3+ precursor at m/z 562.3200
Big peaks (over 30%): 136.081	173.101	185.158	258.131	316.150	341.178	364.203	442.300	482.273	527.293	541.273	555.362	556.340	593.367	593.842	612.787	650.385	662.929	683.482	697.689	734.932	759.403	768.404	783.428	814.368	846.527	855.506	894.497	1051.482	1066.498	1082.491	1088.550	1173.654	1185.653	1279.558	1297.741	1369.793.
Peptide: ESVALGGGPAYKLPLGR (90%)
PTMs: none; Calculated monoisotopic mass: 1683.9308 Da; Precursor mass error: +4.4 ppm; Cleavages seen: 7 of 16; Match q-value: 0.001; Neutral mass: 1683.938 Da; Order not shown by the fragments: E1-S2, A4-L5, G6-P9, L13-R17
Explained peaks: y5 (555.36), y6 (683.48), y7 (846.53), y12 (1185.65), y14 (1369.79), y15++ (734.93), b3 (316.15), b9 (768.40), b5-H2O (482.27)

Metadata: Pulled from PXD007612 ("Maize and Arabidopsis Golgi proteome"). The study covers Arabidopsis thaliana and Zea mays. The study compares the proteomes of ER and Golgi membranes isolated by flotation centrifugation from etiolated maize coleoptiles and young Arabidopsis leaves, focusing on cell wall synthesis enzymes. Maize Golgi membranes were further separated by free-flow electrophoresis into fractions to examine how the proteins are distributed across them. Digest: trypsin. The instrument used was TripleTOF 5600.